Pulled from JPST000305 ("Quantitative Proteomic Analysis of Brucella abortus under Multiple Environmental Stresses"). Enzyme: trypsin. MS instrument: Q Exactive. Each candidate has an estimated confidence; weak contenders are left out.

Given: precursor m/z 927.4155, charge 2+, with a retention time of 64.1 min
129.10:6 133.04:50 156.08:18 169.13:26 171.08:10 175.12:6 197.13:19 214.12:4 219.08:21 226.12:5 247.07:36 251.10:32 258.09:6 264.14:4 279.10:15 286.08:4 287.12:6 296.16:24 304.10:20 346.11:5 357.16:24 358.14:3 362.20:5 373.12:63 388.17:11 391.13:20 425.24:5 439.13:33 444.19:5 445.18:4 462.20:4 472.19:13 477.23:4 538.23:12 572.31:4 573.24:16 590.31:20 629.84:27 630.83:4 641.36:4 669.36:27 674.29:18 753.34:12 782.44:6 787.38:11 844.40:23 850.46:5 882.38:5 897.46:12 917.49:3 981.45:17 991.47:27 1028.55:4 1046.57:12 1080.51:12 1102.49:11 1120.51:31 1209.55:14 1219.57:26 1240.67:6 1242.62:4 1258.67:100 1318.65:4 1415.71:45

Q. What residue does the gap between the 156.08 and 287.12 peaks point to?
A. Gap of 131.04 observed, consistent with residue mass 131.04 for methionine (M).

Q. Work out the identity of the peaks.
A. 156.08 [y1 +H]; 287.12 [y2 +M]; 388.17 [y3 +T]; 573.24 [y5 +GQ]; 674.29 [y6 +T]; 787.38 [y7 +L]; 844.40 [y8 +G]; 991.47 [y9 +F]; 1120.51 [y10 +E]; 1219.57 [y11 +V]; 1318.65 [y12 +V]; 1415.71 [y13 +P]; 279.10 [b2 +DY]; 439.13 [b3 +C[Carbamidomethyl]]; 1102.49 [y10-H2O]; 251.10 [a2]; 357.16 [internal C[Carbamidomethyl]PV]; 425.24 [internal PVVE]; 572.31 [internal PVVEF]; 133.04 [C(cam) immonium]

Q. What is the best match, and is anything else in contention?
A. DYC[Carbamidomethyl]PVVEFGLTGQTMH (confident, 99%)

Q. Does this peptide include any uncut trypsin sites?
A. There are none.

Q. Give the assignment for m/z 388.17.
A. m/z 388.17 represents y3, namely the last 3 residues (TMH), charge 1+.

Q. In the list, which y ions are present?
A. y1, y2, y3, y5, y6, y7, y8, y9, y10, y11, y12 and y13.